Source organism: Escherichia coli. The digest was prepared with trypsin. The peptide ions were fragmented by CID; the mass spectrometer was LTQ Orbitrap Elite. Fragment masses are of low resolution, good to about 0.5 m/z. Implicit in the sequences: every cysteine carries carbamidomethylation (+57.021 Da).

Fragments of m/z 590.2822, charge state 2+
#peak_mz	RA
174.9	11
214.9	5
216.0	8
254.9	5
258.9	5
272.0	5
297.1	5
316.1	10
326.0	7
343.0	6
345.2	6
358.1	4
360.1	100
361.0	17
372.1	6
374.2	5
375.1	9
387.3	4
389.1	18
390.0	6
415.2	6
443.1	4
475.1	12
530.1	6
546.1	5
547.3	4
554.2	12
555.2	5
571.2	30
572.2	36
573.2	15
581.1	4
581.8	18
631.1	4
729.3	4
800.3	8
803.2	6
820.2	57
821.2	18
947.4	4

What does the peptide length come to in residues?
Peptide length = 11 residues.

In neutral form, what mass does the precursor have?
Mass (neutral) 1178.550 Da, computed as (m/z − 1.00728) × 2.

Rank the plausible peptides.
NTFADRDAGGR (99%)

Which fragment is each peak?
174.9: y1 +R
360.1: y4 +AGG
475.1: y5 +D
631.1: y6 +R
316.1: y6++
216.0: b2 +NT
820.2: b7
272.0: y3-NH3
343.0: y4-NH3
729.3: y7-NH3
800.3: y8-NH3
947.4: y9-NH3
345.2: b3-H2O
803.2: b7-NH3
361.0: y4 isotope
821.2: b7 isotope

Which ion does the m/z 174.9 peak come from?
At m/z 174.9 the ion is y1, which denotes the last residue (R), charge 1+.